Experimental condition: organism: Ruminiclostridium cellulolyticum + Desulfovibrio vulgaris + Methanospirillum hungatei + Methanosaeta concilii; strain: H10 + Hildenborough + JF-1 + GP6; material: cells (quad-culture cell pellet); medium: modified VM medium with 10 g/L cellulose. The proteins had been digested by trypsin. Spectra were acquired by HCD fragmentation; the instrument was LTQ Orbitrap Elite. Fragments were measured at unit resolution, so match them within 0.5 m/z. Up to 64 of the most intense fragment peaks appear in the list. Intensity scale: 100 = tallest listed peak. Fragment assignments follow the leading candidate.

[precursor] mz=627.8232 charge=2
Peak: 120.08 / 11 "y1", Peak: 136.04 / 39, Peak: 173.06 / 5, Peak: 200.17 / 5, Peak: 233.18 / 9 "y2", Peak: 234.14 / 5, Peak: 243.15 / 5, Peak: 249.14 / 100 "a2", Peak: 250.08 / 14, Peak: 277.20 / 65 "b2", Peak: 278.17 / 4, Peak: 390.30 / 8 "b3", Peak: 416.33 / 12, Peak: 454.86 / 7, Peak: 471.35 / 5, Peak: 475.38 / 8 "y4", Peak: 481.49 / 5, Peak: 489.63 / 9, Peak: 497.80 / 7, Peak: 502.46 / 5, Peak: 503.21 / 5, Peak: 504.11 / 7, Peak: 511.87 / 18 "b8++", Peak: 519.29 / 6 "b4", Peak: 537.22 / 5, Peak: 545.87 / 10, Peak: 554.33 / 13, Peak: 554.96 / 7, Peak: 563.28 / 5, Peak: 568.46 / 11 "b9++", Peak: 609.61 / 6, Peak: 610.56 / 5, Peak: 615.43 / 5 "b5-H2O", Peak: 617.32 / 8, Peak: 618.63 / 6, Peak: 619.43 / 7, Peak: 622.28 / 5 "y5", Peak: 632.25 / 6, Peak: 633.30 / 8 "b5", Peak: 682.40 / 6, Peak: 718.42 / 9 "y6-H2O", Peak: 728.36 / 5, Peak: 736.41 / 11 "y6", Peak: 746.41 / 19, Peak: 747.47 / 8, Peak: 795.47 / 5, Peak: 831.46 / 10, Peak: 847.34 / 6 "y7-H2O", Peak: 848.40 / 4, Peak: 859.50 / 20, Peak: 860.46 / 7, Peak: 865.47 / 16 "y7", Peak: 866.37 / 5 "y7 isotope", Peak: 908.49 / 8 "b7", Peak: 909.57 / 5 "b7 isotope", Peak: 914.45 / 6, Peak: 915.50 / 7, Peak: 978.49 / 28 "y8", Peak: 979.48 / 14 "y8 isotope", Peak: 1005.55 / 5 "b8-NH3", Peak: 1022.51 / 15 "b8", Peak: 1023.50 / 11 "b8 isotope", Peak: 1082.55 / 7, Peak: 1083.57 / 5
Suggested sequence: YIIENM[Oxidation]KNIT [99%]
Mods: oxidation on M6; Molecular formula: C55H91N13O18S; From protein: Thioredoxin reductase (Ccel_1779, B8I2Y7); Residues: 299-308; Taxon: Ruminiclostridium cellulolyticum; Residues the ladder does not order: Y1-I2